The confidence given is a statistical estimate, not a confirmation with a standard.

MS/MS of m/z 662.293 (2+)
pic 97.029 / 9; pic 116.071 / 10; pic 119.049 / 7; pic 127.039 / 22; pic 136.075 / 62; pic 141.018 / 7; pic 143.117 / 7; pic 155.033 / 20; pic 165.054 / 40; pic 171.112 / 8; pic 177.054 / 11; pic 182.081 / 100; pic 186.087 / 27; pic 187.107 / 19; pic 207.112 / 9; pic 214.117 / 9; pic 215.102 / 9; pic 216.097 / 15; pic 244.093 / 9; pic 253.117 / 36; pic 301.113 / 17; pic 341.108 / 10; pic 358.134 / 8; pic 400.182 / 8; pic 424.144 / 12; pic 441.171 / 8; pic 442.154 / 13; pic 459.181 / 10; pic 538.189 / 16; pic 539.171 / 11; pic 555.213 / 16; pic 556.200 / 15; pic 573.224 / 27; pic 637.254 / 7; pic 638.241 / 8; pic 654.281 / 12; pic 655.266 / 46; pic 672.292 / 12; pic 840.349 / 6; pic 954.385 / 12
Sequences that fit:
- QDNTNVNADVAY (0.99)
Elemental formula: C54H82N16O23 | Monoisotopic mass: 1322.5739 Da | Intensity explained: 73% | Cleavages seen: 7 of 11 | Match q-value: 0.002
Peak identities: 136.075 is imm. Y, 143.117 is internal VA-CO, 171.112 is internal VA, 182.081 is y1+, 186.087 is internal NA, 187.107 is internal DV-CO, 214.117 is internal NV, 215.102 is internal DV, 216.097 is a2+, 244.093 is b2+, 253.117 is y2+, 301.113 is internal NAD, 341.108 is b3-NH3+, 358.134 is b3+, 400.182 is internal VNAD, 441.171 is b4-H2O+, 442.154 is b4-NH3+, 459.181 is b4+, 555.213 is b5-H2O+, 556.200 is b5-NH3+, 573.224 is b5+, 654.281 is b6-H2O+, 655.266 is b6-NH3+, 672.292 is b6+, 840.349 is b8-NH3+, 954.385 is b9-H2O+

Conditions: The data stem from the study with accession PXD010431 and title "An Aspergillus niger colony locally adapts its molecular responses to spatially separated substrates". Taxon: Aspergillus niger. Recorded for this sample: extract: tryptic peptides. Digested with trypsin. Acquisition instrument: Q Exactive.